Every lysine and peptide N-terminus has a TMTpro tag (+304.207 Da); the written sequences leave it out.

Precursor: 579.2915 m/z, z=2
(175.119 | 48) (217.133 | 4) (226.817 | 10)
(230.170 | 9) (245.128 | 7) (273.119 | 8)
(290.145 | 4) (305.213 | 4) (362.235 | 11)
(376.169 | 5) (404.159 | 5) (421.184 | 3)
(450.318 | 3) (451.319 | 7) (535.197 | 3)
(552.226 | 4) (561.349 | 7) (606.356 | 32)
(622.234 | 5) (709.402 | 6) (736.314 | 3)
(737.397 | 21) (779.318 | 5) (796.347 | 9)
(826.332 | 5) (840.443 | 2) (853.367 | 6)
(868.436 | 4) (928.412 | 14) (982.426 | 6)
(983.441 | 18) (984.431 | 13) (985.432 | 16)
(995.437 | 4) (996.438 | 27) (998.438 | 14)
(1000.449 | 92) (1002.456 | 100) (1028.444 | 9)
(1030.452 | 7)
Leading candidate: GPFMMDR
Est. probability: 0.99
Monoisotopic mass: 1156.5694 Da
Error: -0.8 ppm
Matched intensity: 32%
Cleavages seen: 5 of 6
Measured neutral mass: 1156.568 Da
Stretches of unproven order: P2-F3
Peaks accounted for: 175.12 (y1), 273.12 (y2-NH3), 290.15 (y2), 305.21 (tag ion), 362.24 (b1), 376.17 (PFM internal), 404.16 (y3-NH3), 421.18 (y3), 535.20 (y4-NH3), 552.23 (y4), 606.36 (b3), 622.23 (PFMMD internal), 709.40 (a4), 737.40 (b4), 779.32 (y6-NH3), 796.35 (y6), 840.44 (a5), 868.44 (b5)

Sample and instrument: Proteins were digested with trypsin. The mass spectrometer was Orbitrap Fusion Lumos.